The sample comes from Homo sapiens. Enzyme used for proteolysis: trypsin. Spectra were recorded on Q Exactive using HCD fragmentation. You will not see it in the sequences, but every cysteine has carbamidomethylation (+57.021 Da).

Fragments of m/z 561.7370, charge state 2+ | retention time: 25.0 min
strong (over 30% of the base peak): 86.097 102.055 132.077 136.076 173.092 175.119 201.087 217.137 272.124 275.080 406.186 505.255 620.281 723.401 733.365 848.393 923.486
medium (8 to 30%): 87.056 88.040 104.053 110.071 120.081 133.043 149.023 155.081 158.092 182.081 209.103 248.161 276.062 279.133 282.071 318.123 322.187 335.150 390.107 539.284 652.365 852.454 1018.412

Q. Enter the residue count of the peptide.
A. It has 9 residues.

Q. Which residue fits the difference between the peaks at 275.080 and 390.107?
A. The spacing comes out at 115.027. That corresponds to aspartate (D), residue mass 115.027.

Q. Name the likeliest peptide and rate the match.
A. NCDLDVACR
Posterior probability: 99%

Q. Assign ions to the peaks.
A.
ion	m/z
y1	175.12
y2	335.15
y3	406.19
y4	505.26
y5	620.28
y6	733.37
y7	848.39
b2	275.08
b3	390.11
y1-NH3	158.09
y2-NH3	318.12
a1	87.06
Imm-L/I	86.10
Imm-D	88.04
Imm-C(cam)	133.04
Probably co-isolated: AEAEALYQTK, charge 2, m/z 562.29; its peaks: b2 201.09, y2 248.16, b3 272.12, y4 539.28, y5 652.37, y6 723.40, y8 923.49